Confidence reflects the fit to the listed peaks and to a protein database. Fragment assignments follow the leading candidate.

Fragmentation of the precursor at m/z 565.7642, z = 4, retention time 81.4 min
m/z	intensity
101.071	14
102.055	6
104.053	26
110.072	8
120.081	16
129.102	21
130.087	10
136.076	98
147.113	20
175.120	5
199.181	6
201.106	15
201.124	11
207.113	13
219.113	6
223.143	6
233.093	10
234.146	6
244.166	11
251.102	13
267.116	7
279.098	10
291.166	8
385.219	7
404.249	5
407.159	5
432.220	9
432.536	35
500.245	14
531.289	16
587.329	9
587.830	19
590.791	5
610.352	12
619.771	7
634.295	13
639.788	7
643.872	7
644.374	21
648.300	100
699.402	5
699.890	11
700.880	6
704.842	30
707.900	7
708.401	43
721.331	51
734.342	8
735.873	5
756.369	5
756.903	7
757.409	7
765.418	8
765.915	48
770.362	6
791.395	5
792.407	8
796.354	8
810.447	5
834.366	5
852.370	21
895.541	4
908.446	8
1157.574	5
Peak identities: 175.120 = y1, 432.220 = y3, 531.289 = y4, 634.295 = y5, 721.331 = y6, 852.370 = y7, 385.219 = b3, 500.245 = b4, 590.791 = b10 2+, 648.300 = b11 2+, 432.536 = b11 3+, 704.842 = b12 2+, 770.362 = b13 2+, 834.366 = y7-H2O, 639.788 = b11-NH3 2+, 101.071 = imm Q, 102.055 = imm E, 104.053 = imm M, 110.072 = imm H
Suggested sequence: RIDDGHRLCNDLMSCVQER
Probability correct: 99%
Alternatives: none found
Molecular formula: C89H150N32O31S3
Calculated monoisotopic mass: 2259.0307 Da
Precursor error: -1.3 ppm
Explained intensity: 40%
Protein's organism: Mus musculus
Precursor neutral mass: 2259.028 Da
Order not shown by the fragments: R1-D3, G5-N10, Q17-E18

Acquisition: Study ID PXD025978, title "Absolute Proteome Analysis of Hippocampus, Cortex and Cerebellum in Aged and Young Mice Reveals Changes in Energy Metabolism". Species sampled: Mus musculus. Experimental condition: strain: C57BL/10J; extract: SDS lysate, MED FASP LysC and trypsin digest. Protein digestion was performed with trypsin. Instrument: Q Exactive HF; fragmentation: HCD.